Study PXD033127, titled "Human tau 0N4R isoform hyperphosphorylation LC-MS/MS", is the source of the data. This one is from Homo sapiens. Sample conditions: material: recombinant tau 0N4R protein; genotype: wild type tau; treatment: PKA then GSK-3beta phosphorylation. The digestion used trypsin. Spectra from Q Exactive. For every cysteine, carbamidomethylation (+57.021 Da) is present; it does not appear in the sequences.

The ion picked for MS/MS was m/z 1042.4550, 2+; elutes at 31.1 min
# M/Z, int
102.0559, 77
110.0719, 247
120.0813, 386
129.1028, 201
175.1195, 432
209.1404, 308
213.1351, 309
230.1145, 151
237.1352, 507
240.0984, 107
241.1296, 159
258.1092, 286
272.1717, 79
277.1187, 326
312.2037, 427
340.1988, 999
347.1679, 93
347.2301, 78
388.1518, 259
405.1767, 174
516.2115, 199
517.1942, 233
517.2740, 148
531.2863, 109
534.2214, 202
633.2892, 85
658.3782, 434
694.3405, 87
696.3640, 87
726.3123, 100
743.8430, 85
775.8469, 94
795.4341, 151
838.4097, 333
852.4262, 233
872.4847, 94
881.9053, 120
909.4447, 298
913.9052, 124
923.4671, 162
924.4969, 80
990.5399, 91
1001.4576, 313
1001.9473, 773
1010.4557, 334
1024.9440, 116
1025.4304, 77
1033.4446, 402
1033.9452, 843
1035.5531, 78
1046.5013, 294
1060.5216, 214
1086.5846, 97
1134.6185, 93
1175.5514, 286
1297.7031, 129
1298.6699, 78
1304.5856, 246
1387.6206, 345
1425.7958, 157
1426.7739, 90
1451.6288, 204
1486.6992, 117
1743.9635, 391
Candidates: unidentified